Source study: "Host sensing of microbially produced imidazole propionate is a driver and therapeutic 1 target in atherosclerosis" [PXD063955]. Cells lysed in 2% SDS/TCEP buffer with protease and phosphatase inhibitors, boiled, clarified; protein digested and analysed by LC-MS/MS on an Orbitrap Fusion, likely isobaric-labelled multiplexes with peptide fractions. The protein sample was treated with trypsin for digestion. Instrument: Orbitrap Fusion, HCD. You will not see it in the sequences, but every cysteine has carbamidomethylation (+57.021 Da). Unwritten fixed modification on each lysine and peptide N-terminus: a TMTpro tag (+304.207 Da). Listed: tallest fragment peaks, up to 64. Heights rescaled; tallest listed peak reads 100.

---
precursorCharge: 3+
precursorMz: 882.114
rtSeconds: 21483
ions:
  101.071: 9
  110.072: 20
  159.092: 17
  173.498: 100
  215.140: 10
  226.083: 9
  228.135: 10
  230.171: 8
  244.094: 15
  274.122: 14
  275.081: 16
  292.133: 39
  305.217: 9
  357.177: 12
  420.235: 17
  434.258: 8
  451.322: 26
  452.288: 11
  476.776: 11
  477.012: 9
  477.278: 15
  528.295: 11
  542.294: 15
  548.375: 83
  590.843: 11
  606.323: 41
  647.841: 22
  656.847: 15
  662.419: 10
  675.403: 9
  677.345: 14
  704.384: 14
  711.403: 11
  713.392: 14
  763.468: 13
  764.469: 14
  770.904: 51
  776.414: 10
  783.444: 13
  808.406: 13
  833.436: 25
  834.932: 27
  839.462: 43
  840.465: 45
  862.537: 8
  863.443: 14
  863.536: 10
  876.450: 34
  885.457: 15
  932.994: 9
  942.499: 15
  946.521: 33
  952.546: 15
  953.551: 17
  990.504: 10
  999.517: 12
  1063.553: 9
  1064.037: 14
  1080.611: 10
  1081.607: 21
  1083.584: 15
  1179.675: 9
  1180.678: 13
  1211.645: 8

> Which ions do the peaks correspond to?
292.133 y2
434.258 b1
677.345 b3
776.414 b4
833.436 b5
946.521 b6
1083.584 b7
542.294 b7²⁺
1211.645 b8
606.323 b8²⁺
656.847 b9²⁺
713.392 b10²⁺
770.904 b11²⁺
834.932 b12²⁺
885.457 b13²⁺
274.122 y2-H2O
647.841 b9-H2O²⁺
704.384 b10-H2O²⁺
932.994 b14-H2O²⁺
990.504 b15-NH3²⁺
357.177 int. LDQ
101.071 Q immonium
110.072 H immonium
305.217 intact tag

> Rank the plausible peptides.
1. EENVGLHQTLDQTLNELNCI 99%

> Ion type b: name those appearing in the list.
b1, b3, b4, b5, b6, b7, b8, b9, b10, b11, b12 and b13.

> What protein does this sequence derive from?
Tropomyosin alpha-4 chain (Tpm4, Q6IRU2), residues 229 to 248.